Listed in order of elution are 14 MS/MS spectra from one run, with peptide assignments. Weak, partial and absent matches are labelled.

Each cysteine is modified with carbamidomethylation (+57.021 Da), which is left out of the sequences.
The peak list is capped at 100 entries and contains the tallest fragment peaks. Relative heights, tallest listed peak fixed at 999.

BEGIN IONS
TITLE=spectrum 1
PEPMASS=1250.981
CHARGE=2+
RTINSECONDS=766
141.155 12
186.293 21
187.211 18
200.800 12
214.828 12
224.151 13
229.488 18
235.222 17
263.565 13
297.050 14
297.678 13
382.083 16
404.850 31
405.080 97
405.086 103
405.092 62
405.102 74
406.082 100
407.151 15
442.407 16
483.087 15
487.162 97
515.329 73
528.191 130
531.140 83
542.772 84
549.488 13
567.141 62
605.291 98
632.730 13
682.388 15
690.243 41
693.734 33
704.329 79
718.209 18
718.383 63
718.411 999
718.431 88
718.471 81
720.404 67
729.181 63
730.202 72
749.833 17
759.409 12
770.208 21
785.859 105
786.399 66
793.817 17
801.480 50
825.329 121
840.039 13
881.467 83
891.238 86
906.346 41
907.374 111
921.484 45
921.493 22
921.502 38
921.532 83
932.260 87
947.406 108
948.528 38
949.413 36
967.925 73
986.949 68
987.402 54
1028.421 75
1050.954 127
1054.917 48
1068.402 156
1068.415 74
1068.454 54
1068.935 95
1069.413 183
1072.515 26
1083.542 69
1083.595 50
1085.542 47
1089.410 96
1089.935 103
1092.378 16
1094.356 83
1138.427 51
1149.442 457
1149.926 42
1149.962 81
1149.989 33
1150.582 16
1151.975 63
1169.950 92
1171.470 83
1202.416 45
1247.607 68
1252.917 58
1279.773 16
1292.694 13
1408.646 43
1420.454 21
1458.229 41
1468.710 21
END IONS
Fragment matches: none made
Candidate: unidentified

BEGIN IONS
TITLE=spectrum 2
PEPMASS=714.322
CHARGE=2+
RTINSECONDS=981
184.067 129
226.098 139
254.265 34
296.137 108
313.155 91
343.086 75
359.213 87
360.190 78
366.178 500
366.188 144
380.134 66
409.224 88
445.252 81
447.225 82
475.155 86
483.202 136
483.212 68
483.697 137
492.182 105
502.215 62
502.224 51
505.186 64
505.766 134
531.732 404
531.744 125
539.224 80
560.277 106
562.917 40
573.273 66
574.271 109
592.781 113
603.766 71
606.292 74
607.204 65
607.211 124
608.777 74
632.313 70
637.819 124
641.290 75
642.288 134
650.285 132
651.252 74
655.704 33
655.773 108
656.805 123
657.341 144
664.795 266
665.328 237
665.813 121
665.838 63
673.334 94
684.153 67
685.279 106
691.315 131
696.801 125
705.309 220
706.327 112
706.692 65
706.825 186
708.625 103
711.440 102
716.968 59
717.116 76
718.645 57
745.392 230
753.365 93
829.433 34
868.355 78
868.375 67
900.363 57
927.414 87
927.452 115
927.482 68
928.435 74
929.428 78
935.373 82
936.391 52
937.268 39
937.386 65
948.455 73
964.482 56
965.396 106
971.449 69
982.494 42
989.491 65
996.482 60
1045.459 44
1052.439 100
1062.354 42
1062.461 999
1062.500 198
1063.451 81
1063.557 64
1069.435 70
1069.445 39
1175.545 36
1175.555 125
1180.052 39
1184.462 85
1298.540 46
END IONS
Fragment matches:
| m/z | ion |
|---|---|
| 868.36 | y8 |
| 965.40 | y9 +P |
| 483.21 | y9^2 |
| 1062.46 | y10 +P |
| 531.73 | y10^2 |
| 1175.55 | y11 +L |
| 656.81 | y12^2 +H |
| 366.18 | b3 +DHL |
| 560.28 | b5 +PP |
| 657.34 | b6 +P |
| 1069.44 | b10 |
| 673.33 | y7-98 |
| 964.48 | y10-98 |
| 971.45 | b10-98 |
| 665.33 | precursor-98^2 |
| 705.31 | precursor-18^2 |
| 445.25 | int(HLPP) |
| 607.21 | int(PPSSAS[Phospho]) |
Candidate: DHLPPPSSAS[Phospho]PSR (tentative); else DHLPPPS[Phospho]SASPSR (speculative); else DHLPPPSS[Phospho]ASPSR (speculative)
The site of the modification is ambiguous.

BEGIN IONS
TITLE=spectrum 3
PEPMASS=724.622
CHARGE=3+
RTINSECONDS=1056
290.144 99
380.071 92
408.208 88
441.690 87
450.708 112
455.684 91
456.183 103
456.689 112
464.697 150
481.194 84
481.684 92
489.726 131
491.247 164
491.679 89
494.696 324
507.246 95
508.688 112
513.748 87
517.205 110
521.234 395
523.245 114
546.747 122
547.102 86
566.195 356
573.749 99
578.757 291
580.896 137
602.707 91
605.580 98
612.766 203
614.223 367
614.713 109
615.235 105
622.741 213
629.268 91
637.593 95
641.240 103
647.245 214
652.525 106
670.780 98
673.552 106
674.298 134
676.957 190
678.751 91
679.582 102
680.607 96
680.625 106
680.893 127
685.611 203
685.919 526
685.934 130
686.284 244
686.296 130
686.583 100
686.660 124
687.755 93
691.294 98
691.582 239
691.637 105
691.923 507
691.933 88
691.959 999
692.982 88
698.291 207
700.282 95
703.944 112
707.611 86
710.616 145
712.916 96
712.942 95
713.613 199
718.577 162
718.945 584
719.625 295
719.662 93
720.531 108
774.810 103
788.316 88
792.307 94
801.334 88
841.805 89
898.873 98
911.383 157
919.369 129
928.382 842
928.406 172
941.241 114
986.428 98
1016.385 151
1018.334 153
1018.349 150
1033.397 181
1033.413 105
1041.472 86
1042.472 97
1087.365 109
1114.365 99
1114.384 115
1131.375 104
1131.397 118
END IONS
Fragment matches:
| m/z | ion |
|---|---|
| 491.25 | y4 |
| 1131.38 | y9 |
| 566.20 | y9^2 |
| 622.74 | y10^2 +I |
| 698.29 | b6 |
| 928.38 | b8 +TE |
| 464.70 | b8^2 |
| 1041.47 | b9 +I |
| 521.23 | b9^2 |
| 919.37 | y8-98 |
| 1033.41 | y9-98 |
| 1114.37 | y9-17 |
| 517.21 | y9-98^2 |
| 573.75 | y10-98^2 |
| 614.22 | y10-17^2 |
| 678.75 | y11-17^2 |
| 455.68 | b8-18^2 |
| 612.77 | b11-98^2 |
| 792.31 | b14-98^2 |
| 691.96 | precursor-98^3 |
| 718.95 | precursor-17^3 |
| 456.18 | b8-18^2 iso1 |
| 456.69 | b8-18^2 iso2 |
| 1042.47 | b9 iso1 |
Candidate: TLHCEGTEINS[Phospho]DDEQESK (good); else TLHCEGTEINSDDEQES[Phospho]K (speculative)
The site of the modification is ambiguous.

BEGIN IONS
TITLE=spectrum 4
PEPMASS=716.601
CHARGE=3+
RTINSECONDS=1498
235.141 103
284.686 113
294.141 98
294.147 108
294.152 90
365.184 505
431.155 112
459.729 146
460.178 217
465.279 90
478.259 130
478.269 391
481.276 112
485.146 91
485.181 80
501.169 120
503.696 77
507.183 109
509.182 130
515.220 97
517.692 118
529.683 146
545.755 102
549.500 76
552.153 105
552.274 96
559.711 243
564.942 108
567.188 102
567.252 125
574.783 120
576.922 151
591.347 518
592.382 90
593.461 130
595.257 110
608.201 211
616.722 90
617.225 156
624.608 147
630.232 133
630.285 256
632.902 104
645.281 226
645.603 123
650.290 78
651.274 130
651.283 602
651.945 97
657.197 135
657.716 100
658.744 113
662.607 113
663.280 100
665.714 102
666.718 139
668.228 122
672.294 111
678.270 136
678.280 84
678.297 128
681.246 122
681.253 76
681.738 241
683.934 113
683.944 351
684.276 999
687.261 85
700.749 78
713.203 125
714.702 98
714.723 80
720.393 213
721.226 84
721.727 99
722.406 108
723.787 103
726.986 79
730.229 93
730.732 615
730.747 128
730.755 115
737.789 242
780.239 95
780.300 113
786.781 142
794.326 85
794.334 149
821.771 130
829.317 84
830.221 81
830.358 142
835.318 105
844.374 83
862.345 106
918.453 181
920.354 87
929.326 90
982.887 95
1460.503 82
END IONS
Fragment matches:
| m/z | ion |
|---|---|
| 294.15 | y2 +M[Oxidation]K |
| 365.18 | y3 +A |
| 478.27 | y4 +I |
| 591.35 | y5 +I |
| 720.39 | y6 +E |
| 515.22 | b4 |
| 678.28 | b5 +Y |
| 714.70 | b11^2 |
| 918.45 | y8-98 |
| 459.73 | y8-98^2 |
| 545.76 | y10-98^2 |
| 460.18 | b8-98^2 |
| 517.69 | b9-98^2 |
| 608.20 | b10-98^2 |
| 665.71 | b11-98^2 |
| 730.23 | b12-98^2 |
| 786.78 | b13-98^2 |
| 650.29 | a5 |
| 683.94 | precursor-98^3 |
Candidate: NDREYDS[Phospho]GDT[Phospho]DEIIAM[Oxidation]K (firm)

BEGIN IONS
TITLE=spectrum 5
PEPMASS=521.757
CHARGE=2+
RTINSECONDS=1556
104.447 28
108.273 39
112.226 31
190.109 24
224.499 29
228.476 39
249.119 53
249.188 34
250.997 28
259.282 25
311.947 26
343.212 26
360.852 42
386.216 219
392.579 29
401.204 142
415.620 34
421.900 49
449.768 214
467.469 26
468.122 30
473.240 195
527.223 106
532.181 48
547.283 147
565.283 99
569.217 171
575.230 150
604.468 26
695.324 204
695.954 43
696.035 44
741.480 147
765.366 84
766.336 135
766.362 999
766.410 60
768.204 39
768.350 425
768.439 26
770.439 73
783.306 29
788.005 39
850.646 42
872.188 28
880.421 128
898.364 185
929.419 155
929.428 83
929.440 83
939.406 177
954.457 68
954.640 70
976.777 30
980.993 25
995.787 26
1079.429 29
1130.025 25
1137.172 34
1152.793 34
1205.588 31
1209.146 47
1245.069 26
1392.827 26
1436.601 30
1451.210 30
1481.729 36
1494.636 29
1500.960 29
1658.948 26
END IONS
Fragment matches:
| m/z | ion |
|---|---|
| 695.32 | y6 |
| 766.36 | y7 +A |
| 929.42 | y8 +Y |
| 765.37 | b7 |
Candidate: LYAMQTGMK (tentative)

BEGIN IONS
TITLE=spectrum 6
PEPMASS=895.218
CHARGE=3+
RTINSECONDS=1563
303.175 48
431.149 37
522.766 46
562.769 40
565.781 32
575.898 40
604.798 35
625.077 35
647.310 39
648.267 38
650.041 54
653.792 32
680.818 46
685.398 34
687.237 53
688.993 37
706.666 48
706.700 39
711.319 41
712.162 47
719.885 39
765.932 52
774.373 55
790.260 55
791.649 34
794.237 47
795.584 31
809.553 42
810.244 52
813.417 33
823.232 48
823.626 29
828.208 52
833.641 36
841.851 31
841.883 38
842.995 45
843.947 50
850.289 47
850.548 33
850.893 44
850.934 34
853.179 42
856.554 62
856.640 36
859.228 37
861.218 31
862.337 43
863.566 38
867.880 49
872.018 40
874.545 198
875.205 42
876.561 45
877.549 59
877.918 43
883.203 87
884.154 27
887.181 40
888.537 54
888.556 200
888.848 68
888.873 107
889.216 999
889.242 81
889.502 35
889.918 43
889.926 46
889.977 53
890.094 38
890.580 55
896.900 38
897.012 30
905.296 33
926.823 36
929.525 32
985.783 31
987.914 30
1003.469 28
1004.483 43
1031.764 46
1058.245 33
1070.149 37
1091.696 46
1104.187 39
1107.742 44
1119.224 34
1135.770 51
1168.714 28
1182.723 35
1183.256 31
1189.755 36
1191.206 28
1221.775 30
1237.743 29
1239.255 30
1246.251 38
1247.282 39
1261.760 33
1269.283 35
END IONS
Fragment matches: none made
Candidate: unidentified

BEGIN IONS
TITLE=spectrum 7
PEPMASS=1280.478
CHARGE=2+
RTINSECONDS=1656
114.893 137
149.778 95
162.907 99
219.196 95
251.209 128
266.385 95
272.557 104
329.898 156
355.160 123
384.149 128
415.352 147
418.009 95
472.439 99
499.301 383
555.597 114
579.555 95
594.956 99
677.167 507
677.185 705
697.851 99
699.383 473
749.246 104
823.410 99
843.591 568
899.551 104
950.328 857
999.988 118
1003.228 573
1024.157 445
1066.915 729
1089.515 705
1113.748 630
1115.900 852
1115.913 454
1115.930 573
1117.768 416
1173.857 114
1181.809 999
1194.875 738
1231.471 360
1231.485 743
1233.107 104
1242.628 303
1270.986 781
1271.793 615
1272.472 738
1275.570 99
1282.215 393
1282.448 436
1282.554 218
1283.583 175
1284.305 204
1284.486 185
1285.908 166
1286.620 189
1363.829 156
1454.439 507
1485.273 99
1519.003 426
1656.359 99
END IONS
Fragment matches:
| m/z | ion |
|---|---|
| 499.30 | y4 |
| 699.38 | y6 +AE |
| 677.17 | b5 |
| 1454.44 | b13 |
| 1231.49 | precursor-98^2 |
Candidate: GRS[Phospho]S[Phospho]ESSCGVDGDYEDAELNPR (speculative); else GRSSES[Phospho]SCGVDGDY[Phospho]EDAELNPR (speculative); else GRSS[Phospho]ESSCGVDGDY[Phospho]EDAELNPR (speculative); else GRS[Phospho]SESSCGVDGDY[Phospho]EDAELNPR (speculative)
The site of the modification is ambiguous.

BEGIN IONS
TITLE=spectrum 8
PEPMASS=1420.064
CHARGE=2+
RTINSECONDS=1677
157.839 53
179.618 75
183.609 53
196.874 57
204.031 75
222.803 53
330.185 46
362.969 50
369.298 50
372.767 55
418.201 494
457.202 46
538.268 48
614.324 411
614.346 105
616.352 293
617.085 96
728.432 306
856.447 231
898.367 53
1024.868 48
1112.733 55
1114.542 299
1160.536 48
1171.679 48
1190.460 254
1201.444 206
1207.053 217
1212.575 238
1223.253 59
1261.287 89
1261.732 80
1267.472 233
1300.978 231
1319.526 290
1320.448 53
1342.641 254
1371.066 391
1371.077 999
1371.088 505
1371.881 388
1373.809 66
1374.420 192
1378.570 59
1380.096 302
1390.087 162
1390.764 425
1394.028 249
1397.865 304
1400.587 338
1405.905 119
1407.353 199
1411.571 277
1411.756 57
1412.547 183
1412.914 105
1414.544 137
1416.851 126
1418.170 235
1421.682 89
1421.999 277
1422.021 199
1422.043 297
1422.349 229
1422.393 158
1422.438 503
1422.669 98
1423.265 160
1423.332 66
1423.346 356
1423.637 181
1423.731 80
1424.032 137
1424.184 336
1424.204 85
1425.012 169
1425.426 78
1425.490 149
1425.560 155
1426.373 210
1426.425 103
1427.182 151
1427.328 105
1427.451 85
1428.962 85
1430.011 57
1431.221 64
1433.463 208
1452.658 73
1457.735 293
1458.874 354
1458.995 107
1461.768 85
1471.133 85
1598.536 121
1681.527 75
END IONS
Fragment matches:
| m/z | ion |
|---|---|
| 418.20 | y3 +ENR |
| 614.32 | y5 +PV |
| 856.45 | y7 +EL |
| 1114.54 | y9 +EE |
| 1342.64 | y11 +VE |
| 1201.44 | b10 |
| 1267.47 | b21-17^2 |
| 1371.08 | precursor-98^2 |
| 1411.57 | precursor-17^2 |
Candidate: S[Phospho]QTTTERDSDT[Phospho]DVEEEELPVENR (tentative); else S[Phospho]QTTTERDS[Phospho]DTDVEEEELPVENR (speculative)
The site of the modification is ambiguous.

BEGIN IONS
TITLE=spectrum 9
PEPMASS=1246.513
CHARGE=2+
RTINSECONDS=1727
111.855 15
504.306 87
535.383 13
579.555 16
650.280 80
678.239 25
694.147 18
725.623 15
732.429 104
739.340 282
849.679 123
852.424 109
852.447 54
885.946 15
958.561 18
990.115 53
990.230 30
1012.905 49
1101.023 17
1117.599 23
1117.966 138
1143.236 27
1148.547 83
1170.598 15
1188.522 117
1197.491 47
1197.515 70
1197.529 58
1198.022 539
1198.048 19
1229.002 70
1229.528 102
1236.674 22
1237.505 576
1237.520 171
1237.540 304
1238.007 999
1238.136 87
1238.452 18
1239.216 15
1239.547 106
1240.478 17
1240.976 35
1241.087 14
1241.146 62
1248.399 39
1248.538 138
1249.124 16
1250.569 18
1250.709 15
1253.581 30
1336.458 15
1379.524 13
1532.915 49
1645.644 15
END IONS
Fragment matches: none made
Candidate: unidentified

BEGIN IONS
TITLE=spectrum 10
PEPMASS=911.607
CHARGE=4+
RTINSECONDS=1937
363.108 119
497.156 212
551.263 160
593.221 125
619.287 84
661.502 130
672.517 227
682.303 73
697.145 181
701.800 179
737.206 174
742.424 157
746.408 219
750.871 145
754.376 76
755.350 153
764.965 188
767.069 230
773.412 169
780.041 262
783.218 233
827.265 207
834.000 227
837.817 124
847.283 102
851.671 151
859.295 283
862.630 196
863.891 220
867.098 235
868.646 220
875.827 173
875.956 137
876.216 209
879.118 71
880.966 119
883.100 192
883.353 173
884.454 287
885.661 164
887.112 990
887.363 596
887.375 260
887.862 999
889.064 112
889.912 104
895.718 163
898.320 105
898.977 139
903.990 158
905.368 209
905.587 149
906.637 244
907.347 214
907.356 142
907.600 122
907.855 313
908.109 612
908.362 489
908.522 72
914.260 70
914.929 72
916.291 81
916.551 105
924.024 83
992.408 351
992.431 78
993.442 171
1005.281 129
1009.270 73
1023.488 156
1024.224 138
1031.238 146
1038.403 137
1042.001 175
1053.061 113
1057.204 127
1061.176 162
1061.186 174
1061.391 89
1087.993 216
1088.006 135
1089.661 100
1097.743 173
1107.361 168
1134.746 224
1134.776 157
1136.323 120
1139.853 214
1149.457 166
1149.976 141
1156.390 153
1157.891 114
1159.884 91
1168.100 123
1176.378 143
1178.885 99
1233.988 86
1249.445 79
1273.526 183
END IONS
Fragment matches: none made
Candidate: unassigned

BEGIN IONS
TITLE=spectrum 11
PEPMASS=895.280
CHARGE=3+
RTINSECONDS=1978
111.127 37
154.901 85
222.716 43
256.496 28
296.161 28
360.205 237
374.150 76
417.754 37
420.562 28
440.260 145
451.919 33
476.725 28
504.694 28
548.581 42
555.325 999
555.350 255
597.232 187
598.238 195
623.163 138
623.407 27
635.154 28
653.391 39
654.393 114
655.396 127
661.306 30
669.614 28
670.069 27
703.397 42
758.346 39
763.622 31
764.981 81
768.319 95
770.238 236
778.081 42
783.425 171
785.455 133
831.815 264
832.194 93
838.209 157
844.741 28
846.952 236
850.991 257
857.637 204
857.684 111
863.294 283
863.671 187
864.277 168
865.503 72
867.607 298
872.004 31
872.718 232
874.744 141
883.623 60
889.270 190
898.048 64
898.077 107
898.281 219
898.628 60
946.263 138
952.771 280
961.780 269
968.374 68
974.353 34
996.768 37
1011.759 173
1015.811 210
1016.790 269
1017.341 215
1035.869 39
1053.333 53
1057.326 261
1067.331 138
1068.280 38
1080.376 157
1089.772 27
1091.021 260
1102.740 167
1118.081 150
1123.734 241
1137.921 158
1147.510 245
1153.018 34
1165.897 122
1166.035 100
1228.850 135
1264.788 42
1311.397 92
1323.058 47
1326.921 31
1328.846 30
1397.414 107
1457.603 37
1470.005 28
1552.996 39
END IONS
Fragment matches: none made
Candidate: not identified

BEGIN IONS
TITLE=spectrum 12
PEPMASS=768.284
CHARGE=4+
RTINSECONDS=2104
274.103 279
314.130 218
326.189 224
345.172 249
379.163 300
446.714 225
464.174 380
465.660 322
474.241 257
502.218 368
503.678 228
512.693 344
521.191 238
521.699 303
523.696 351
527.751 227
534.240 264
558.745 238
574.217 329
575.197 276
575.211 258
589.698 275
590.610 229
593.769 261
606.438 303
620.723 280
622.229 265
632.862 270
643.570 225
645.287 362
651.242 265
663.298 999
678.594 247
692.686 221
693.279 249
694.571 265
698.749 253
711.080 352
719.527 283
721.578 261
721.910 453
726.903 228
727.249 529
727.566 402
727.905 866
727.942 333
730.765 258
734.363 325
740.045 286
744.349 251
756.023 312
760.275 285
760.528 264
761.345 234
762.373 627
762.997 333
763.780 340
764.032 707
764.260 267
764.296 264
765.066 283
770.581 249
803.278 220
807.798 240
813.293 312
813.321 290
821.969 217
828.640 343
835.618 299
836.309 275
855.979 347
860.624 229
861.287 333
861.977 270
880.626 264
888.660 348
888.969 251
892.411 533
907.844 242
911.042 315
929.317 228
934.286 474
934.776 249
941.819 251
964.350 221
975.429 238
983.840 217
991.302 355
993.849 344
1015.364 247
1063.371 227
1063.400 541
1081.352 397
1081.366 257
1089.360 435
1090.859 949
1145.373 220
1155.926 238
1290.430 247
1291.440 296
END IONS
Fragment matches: none made
Candidate: no peptide assigned

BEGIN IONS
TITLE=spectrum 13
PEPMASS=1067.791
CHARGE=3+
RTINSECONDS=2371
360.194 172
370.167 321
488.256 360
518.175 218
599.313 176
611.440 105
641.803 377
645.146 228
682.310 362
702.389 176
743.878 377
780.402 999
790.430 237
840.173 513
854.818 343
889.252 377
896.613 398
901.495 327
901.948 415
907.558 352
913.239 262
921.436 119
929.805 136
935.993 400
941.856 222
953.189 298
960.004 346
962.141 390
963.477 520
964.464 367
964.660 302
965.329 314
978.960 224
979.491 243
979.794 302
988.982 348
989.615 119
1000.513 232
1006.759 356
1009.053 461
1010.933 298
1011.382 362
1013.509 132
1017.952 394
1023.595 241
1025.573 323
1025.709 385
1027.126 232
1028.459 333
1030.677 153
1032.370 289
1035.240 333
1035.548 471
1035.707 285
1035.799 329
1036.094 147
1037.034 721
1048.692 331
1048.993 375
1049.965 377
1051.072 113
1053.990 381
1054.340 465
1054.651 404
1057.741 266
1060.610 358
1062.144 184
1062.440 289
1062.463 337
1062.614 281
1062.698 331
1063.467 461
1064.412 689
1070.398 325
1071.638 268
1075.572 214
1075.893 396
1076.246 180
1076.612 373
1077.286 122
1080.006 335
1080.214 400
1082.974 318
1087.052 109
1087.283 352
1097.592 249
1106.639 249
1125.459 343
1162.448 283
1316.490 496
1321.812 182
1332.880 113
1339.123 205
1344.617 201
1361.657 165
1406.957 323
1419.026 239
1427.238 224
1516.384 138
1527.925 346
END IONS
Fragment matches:
| m/z | ion |
|---|---|
| 360.19 | y3 +ANR |
| 488.26 | y4 +Q |
| 702.39 | y6 +TL |
| 743.88 | y14^2 |
| 518.18 | b5 |
Candidate: SGEDES[Phospho]QEDVLMDEAPSNLSQASTLQANR (speculative); else S[Phospho]GEDESQEDVLMDEAPSNLSQASTLQANR (speculative)
The site of the modification is ambiguous.

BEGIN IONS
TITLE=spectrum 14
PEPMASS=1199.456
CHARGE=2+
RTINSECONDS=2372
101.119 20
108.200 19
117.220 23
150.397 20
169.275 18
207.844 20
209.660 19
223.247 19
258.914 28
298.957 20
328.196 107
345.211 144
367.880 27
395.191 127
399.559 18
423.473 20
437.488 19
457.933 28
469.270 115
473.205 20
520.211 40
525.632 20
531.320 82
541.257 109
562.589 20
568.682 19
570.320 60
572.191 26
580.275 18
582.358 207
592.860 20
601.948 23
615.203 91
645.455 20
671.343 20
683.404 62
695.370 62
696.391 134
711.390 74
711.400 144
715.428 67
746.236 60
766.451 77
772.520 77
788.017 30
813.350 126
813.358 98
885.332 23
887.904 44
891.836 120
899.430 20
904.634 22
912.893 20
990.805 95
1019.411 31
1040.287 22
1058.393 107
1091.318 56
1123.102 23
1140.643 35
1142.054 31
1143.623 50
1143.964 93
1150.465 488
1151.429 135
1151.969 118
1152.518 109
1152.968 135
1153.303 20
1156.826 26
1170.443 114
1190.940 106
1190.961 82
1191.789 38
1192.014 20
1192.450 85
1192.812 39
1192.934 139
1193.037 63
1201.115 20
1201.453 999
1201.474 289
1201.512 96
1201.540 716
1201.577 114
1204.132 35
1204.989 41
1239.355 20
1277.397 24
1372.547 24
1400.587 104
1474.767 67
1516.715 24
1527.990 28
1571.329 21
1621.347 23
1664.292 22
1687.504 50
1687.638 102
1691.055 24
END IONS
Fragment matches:
| m/z | ion |
|---|---|
| 615.20 | y5 |
| 746.24 | y6 +M |
| 1091.32 | y9 +DDD |
| 1687.50 | y15 |
| 469.27 | b5 |
| 582.36 | b6 +I |
| 711.40 | b7 +E |
| 683.40 | a7 |
| 1150.47 | precursor-98^2 |
| 1190.94 | precursor-17^2 |
Candidate: NGILAIEGTGS[Phospho]DVDDDMS[Phospho]GDEK (tentative); else NGILAIEGT[Phospho]GSDVDDDMS[Phospho]GDEK (speculative)
The site of the modification is ambiguous.

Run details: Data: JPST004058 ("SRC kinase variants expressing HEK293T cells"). The sample was prepared from Homo sapiens. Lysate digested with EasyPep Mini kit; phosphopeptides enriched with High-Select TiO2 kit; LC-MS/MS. The sample: strain: HEK293T; material: cell lysate; extract: TiO2 phosphopeptide enrichment. Protease used: trypsin.